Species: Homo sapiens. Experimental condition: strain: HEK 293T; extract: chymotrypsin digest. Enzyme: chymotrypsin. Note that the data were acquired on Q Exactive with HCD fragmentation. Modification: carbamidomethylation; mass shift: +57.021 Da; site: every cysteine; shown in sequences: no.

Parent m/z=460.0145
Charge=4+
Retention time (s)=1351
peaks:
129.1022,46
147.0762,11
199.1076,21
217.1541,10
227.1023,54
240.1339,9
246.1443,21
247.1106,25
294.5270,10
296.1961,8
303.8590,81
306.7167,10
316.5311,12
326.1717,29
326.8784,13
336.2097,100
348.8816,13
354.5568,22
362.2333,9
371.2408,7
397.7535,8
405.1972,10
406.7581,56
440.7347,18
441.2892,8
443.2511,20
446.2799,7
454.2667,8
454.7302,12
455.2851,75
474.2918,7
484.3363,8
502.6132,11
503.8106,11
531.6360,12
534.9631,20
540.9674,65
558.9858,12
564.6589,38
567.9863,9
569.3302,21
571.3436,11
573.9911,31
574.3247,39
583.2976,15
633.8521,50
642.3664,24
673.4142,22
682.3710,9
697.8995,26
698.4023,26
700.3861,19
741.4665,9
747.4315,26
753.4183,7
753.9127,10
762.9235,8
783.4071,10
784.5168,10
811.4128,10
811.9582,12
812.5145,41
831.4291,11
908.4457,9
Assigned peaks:
| m/z | ion |
|---|---|
| 217.1541 | y2 |
| 443.2511 | y4 |
| 571.3436 | y5 |
| 700.3861 | y6 |
| 831.4291 | y7 |
| 484.3363 | b4 |
| 306.7167 | b5^2 |
| 741.4665 | b6 |
| 371.2408 | b6^2 |
| 812.5145 | b7 |
| 406.7581 | b7^2 |
| 455.2851 | b8^2 |
| 303.8590 | b8^3 |
| 503.8106 | b9^2 |
| 336.2097 | b9^3 |
| 569.3302 | b10^2 |
| 633.8521 | b11^2 |
| 697.8995 | b12^2 |
| 540.9674 | b14^3 |
| 573.9911 | b15^3 |
| 682.3710 | y6-H2O |
| 362.2333 | b6-H2O^2 |
| 397.7535 | b7-H2O^2 |
| 446.2799 | b8-H2O^2 |
| 784.5168 | a7 |
| 199.1076 | PE-CO internal |
| 227.1023 | PE internal |
| 326.1717 | PEV internal |
| 454.2667 | KPEV internal |
| 574.3247 | b15^3 isotope |
| 698.4023 | b12^2 isotope |
Best hit: RKAKKEAPPMEKPEVV
Reliability: very high, 99%
Also possible: none found
Modified residues: none | Molecular formula: C81H141N23O23S | Monoisotopic mass: 1836.0291 Da | Precursor error: -0.1 ppm | Explained intensity: 64% | Protein match: Small ribosomal subunit protein uS19 (RPS15, P62841) | Protein's organism: Homo sapiens | Neutral mass: 1836.029 Da